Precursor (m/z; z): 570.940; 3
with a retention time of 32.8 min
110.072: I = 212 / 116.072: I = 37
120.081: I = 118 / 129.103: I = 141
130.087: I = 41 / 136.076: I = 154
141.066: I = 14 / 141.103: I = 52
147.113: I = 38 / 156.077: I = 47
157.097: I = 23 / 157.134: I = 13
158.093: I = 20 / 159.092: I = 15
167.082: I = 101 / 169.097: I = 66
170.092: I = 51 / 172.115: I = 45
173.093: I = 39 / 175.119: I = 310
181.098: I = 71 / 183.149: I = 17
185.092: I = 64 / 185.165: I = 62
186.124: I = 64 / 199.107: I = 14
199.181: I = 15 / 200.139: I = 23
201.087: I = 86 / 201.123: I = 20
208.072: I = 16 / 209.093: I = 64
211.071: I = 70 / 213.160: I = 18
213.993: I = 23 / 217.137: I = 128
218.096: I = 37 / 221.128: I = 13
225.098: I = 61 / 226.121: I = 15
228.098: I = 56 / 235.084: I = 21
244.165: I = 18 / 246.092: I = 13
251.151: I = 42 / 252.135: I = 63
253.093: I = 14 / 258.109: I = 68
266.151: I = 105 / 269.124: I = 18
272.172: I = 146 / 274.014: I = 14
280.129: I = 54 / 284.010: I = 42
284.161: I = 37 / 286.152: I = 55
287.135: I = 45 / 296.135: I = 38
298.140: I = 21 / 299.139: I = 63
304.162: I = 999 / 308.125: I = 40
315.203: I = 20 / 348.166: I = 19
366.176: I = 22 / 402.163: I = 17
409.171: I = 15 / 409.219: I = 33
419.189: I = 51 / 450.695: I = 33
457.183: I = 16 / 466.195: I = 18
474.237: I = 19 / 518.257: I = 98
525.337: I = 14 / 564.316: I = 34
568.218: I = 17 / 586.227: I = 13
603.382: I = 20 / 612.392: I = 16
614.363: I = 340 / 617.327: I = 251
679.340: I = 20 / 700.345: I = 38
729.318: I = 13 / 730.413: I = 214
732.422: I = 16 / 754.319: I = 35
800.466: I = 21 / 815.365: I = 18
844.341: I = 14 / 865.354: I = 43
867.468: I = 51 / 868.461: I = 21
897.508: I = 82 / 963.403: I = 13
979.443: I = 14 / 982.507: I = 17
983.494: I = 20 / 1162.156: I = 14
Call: (+42.01)-GEPAEGFNHLVVDER - 0.99
Modified residues: acetylation on the N-terminus | Share of listed intensity explained: 49% | Protein: Plexin-A4 (PLXNA4, Q9HCM2) | Location: 45-59 | Stretches of unproven order: G1-N8
Fragment matches:
110.072	imm(H)
120.081	imm(F)
141.103	int PA-CO
158.093	y1-NH3
169.097	int PA
175.119	y1
185.165	int LV-CO
201.087	a2
211.071	b2-H2O
213.160	int LV
251.151	int HL
258.109	int AEG
286.152	y2-H2O
287.135	y2-NH3
298.140	a3
304.162	y2
308.125	b3-H2O
402.163	y3-NH3
419.189	y3
518.257	y4
617.327	y5
730.413	y6
844.341	b8
867.468	y7
963.403	b9-H2O

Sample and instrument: The specimen is from Homo sapiens. Proteolysis was carried out with trypsin. These are HCD spectra.